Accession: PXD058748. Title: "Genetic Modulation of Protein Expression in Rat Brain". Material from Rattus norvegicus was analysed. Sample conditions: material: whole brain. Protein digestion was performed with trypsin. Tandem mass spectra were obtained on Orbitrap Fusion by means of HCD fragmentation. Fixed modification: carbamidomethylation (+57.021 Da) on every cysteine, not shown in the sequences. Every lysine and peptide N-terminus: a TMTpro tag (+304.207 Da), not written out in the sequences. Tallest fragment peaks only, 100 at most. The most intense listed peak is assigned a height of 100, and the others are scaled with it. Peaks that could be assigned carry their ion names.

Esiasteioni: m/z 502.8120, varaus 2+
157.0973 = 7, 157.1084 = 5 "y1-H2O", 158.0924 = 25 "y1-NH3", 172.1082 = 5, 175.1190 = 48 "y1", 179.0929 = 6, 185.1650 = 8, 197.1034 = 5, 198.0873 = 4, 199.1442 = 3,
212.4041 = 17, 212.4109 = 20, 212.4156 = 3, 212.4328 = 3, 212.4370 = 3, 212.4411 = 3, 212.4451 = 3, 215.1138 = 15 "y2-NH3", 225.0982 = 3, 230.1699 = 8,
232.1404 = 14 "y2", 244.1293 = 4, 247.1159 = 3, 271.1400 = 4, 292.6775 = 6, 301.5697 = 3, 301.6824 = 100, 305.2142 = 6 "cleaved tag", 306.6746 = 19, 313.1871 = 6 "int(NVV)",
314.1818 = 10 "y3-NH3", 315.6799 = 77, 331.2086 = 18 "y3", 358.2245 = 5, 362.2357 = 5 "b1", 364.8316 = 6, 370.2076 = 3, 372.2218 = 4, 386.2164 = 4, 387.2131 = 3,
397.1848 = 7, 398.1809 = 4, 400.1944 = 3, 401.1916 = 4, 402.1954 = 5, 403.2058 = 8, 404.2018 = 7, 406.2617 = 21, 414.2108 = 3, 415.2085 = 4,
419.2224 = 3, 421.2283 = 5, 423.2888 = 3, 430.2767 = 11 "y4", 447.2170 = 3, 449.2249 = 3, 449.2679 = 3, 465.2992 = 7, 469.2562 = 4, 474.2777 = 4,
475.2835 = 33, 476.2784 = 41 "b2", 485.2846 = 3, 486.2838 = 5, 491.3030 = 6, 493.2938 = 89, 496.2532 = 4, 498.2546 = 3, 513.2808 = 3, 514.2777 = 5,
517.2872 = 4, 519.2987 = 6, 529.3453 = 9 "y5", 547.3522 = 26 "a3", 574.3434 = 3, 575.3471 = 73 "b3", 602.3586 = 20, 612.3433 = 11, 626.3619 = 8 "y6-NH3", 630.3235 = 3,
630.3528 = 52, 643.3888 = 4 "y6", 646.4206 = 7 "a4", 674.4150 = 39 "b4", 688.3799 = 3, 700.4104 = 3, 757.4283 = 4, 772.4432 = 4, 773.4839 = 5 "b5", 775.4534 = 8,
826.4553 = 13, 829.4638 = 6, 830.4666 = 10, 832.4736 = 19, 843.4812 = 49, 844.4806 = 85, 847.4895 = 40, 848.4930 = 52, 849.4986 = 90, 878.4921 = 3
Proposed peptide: GNVVVGR - very strong
Chemical formula: C37[13C]7H78N12[15N]2O12; Theoretical neutral mass: 1003.6099 Da; Mass error: -0.5 ppm; Bonds covered: 6 of 6; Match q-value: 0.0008; Species: Rattus norvegicus